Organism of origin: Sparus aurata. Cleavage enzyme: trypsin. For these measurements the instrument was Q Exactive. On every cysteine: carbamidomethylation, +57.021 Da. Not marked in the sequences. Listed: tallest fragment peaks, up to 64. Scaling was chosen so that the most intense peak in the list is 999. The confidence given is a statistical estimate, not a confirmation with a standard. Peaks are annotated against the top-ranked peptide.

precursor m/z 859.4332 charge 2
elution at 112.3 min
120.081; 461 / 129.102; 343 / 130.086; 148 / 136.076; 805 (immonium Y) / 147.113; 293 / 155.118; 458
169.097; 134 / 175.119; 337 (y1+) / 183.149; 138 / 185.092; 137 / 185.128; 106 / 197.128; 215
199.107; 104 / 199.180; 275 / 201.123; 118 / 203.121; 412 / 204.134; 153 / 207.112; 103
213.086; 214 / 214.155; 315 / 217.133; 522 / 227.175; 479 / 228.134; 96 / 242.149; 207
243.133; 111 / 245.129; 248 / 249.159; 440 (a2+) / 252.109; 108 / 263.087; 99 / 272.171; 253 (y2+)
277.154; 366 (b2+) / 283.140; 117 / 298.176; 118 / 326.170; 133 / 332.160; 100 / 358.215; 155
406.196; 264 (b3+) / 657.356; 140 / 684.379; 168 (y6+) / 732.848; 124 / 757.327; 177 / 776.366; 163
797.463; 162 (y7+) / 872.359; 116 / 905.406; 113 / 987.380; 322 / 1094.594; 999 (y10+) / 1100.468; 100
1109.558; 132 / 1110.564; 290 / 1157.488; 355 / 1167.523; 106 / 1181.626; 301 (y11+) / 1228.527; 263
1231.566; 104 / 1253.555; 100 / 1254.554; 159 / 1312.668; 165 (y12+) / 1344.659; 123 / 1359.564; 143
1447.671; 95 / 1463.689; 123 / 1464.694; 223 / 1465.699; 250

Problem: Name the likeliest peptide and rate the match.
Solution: YLEMSPAELANQVPR (99%)
Likely co-fragmented peptide: VMPFSTACNTPLSNFESHQNYK [z=3] - y1+ 147.113, y6+ 776.366, y7+ 905.406, y10+ 1253.555, y12+ 1463.689